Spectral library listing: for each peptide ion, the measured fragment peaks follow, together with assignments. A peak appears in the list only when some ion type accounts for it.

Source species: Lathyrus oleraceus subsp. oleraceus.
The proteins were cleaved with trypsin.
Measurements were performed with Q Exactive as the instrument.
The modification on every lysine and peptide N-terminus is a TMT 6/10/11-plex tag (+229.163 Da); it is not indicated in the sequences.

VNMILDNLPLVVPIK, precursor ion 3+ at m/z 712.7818
- mz = 169.134; h = 7; ann = int(VP-CO)
- mz = 183.149; h = 27; ann = int(LP-CO)
- mz = 197.129; h = 3; ann = int(VP)
- mz = 211.144; h = 34; ann = int(LP)
- mz = 228.134; h = 3; ann = int(NL)
- mz = 229.118; h = 4; ann = int(LD)
- mz = 230.077; h = 4; ann = int(DN)
- mz = 230.170; h = 56; ann = intact tag
- mz = 293.710; h = 6; ann = y(3)++
- mz = 301.244; h = 12; ann = a(1)+
- mz = 310.213; h = 16; ann = int(PLV)
- mz = 329.238; h = 17; ann = b(1)+
- mz = 343.160; h = 5; ann = int(LDN)
- mz = 376.276; h = 57; ann = y(1)+
- mz = 443.281; h = 16; ann = b(2)+
- mz = 489.359; h = 15; ann = y(2)+
- mz = 546.327; h = 14; ann = a(3)+
- mz = 574.322; h = 41; ann = b(3)+
- mz = 586.412; h = 100; ann = y(3)+
- mz = 659.409; h = 7; ann = a(4)+
- mz = 685.481; h = 16; ann = y(4)+
- mz = 687.405; h = 39; ann = b(4)+
- mz = 784.550; h = 5; ann = y(5)+
- mz = 800.489; h = 13; ann = b(5)+
- mz = 915.519; h = 36; ann = b(6)+
- mz = 1029.562; h = 56; ann = b(7)+
- mz = 1142.647; h = 30; ann = b(8)+
P(correct): 0.99

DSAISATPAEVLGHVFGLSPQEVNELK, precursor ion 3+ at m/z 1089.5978
- mz = 110.072; h = 95; ann = H immonium
- mz = 120.081; h = 100; ann = F immonium
- mz = 230.170; h = 59; ann = intact tag
- mz = 345.197; h = 7; ann = b(1)+
- mz = 376.275; h = 27; ann = y(1)+
- mz = 432.230; h = 9; ann = b(2)+
- mz = 489.361; h = 12; ann = y(2)+
- mz = 503.266; h = 22; ann = b(3)+
- mz = 616.350; h = 24; ann = b(4)+
- mz = 685.371; h = 7; ann = b(5)-H2O+
- mz = 703.385; h = 17; ann = b(5)+
- mz = 732.443; h = 15; ann = y(4)+
- mz = 756.411; h = 7; ann = b(6)-H2O+
- mz = 774.420; h = 27; ann = b(6)+
- mz = 857.456; h = 10; ann = b(7)-H2O+
- mz = 875.466; h = 63; ann = b(7)+
- mz = 1172.598; h = 15; ann = b(10)+
- mz = 1185.668; h = 12; ann = y(8)+
- mz = 1271.671; h = 18; ann = b(11)+
- mz = 1441.780; h = 26; ann = b(13)+
P(correct): 0.99

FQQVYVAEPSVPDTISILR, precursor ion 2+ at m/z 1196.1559
- mz = 112.087; h = 3; ann = R-NH3 immonium
- mz = 120.081; h = 3; ann = F immonium
- mz = 136.076; h = 7; ann = Y immonium
- mz = 157.097; h = 3; ann = int(PS-CO)
- mz = 167.082; h = 4; ann = int(PS-H2O)
- mz = 171.113; h = 3; ann = int(VA)
- mz = 173.128; h = 4; ann = int(IS-CO)
- mz = 175.119; h = 29; ann = y(1)+
- mz = 185.092; h = 6; ann = int(PS)
- mz = 187.144; h = 3; ann = int(TI-CO)
- mz = 197.129; h = 4; ann = int(VP)
- mz = 201.124; h = 5; ann = int(IS)
- mz = 213.087; h = 8; ann = int(PD)
- mz = 215.139; h = 3; ann = int(TI)
- mz = 230.170; h = 100; ann = intact tag
- mz = 266.149; h = 6; ann = int(PSV-H2O)
- mz = 271.176; h = 6; ann = y(2)-NH3+
- mz = 284.161; h = 7; ann = int(PSV)
- mz = 288.203; h = 5; ann = y(2)+
- mz = 296.124; h = 11; ann = int(EPS-H2O)
- mz = 302.172; h = 4; ann = int(TIS)
- mz = 314.135; h = 14; ann = int(EPS)
- mz = 314.207; h = 3; ann = int(ISI)
- mz = 349.243; h = 23; ann = a(1)+
- mz = 377.238; h = 46; ann = b(1)+
- mz = 381.213; h = 6; ann = int(PSVP)
- mz = 391.197; h = 4; ann = int(QVY)
- mz = 401.286; h = 5; ann = y(3)+
- mz = 477.303; h = 11; ann = a(2)+
- mz = 488.319; h = 5; ann = y(4)+
- mz = 496.240; h = 10; ann = int(PSVPD)
- mz = 505.297; h = 64; ann = b(2)+
- mz = 601.402; h = 5; ann = y(5)+
- mz = 605.359; h = 34; ann = a(3)+
- mz = 633.355; h = 99; ann = b(3)+
- mz = 702.450; h = 58; ann = y(6)+
- mz = 704.428; h = 15; ann = a(4)+
- mz = 732.424; h = 61; ann = b(4)+
- mz = 867.492; h = 16; ann = a(5)+
- mz = 895.485; h = 57; ann = b(5)+
- mz = 914.528; h = 12; ann = y(8)+
- mz = 994.560; h = 13; ann = b(6)+
- mz = 1013.604; h = 5; ann = y(9)+
- mz = 1065.594; h = 14; ann = b(7)+
- mz = 1397.757; h = 10; ann = y(13)+
- mz = 1659.908; h = 8; ann = y(15)+
P(correct): 0.99

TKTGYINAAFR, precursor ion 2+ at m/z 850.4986
- mz = 112.087; h = 7; ann = R-NH3 immonium
- mz = 120.082; h = 12; ann = F immonium
- mz = 158.092; h = 6; ann = y(1)-NH3+
- mz = 175.119; h = 27; ann = y(1)+
- mz = 230.170; h = 48; ann = intact tag
- mz = 305.161; h = 12; ann = y(2)-NH3+
- mz = 322.188; h = 6; ann = y(2)+
- mz = 331.218; h = 7; ann = b(1)+
- mz = 464.261; h = 6; ann = y(4)+
- mz = 561.276; h = 5; ann = y(5)-NH3+
- mz = 561.849; h = 18; ann = b(6)++
- mz = 660.480; h = 6; ann = a(2)+
- mz = 689.909; h = 12; ann = b(9)++
- mz = 789.522; h = 7; ann = b(3)+
- mz = 841.497; h = 8; ann = precursor-H2O++
- mz = 981.615; h = 26; ann = a(5)+
- mz = 1009.610; h = 30; ann = b(5)+
- mz = 1236.736; h = 100; ann = b(7)+
- mz = 1307.773; h = 57; ann = b(8)+
P(correct): 0.99